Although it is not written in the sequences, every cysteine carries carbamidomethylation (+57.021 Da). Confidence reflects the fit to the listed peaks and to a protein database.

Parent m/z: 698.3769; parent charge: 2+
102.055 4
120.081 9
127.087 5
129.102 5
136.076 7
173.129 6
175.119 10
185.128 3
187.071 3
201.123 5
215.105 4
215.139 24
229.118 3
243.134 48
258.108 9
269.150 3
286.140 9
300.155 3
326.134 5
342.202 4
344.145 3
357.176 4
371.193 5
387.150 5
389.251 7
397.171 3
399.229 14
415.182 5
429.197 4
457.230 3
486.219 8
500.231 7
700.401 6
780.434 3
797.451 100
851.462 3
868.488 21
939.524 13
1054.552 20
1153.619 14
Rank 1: IEVDAAPPVDLTR
Certainty: 0.99
Chemical formula: C61H102N16O21
Monoisotopic mass: 1394.7405 Da
Matched intensity: 82%
Cleavages seen: 8 of 12
From protein: Keratin, type I cuticular Ha2 (KRT32, Q14532)
Residues: 251-263
Taxon: Homo sapiens
Measured neutral mass: 1394.739 Da
Order not shown by the fragments: I1-E2, P8-D10, L11-T12
Annotated peaks: imm(E) at 102.06 | y1 at 175.12 | internal DA at 187.07 | internal EV-CO at 201.12 | internal VD at 215.11 | a2 at 215.14 | internal EV at 229.12 | b2 at 243.13 | internal DAA at 258.11 | internal VDA at 286.14 | internal EVD-H2O at 326.13 | b3 at 342.20 | internal EVD at 344.15 | internal VDAA at 357.18 | y3 at 389.25 | y7²⁺ at 399.23 | internal EVDA at 415.18 | b4 at 457.23 | y6 at 700.40 | y7 at 797.45 | y8-NH3 at 851.46 | y8 at 868.49 | y9 at 939.52 | y10 at 1054.55 | y11 at 1153.62

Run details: The sample analysed here came from Homo sapiens. The protease here was trypsin. The peptide ions were fragmented by HCD; the mass spectrometer was Q Exactive.